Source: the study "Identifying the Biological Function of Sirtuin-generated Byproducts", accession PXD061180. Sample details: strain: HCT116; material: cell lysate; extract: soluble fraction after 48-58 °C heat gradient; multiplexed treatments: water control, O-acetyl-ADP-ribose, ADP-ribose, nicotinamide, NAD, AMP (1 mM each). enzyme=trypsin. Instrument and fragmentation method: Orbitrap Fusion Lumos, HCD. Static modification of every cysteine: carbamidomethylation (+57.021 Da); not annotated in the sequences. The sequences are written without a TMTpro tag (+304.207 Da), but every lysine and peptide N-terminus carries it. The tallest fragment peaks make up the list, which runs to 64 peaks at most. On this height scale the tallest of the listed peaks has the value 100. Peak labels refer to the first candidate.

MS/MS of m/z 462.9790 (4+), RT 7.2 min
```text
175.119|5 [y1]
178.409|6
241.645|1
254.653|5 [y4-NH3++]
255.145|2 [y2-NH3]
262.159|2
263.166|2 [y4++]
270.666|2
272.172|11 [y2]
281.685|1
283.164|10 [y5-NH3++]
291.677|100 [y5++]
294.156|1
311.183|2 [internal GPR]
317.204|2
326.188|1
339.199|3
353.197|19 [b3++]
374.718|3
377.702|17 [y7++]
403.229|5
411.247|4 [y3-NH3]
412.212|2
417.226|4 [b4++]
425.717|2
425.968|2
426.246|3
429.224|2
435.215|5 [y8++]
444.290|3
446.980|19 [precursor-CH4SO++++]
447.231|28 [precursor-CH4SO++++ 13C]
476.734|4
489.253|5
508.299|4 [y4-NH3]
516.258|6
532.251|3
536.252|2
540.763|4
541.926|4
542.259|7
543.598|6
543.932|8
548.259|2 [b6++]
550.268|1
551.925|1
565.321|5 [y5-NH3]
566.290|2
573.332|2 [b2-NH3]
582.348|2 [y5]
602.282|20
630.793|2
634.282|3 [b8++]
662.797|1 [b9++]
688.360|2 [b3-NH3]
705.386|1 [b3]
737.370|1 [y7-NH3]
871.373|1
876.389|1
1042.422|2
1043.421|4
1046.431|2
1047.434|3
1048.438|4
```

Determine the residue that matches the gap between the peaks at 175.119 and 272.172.
The two peaks differ by 97.053; this matches proline (P), residue mass 97.053.

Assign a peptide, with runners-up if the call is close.
REDQM[+15.9949]DGDGPRPR (99%)

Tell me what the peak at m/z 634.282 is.
The identity of the m/z 634.282 peak is b8++: the first 8 residues (REDQMDGD), charge 2+.

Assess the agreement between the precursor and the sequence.
The deviation from the calculated m/z of 462.9790 is 0.0 ppm.

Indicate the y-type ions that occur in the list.
y1, y2, y4, y5, y7 and y8.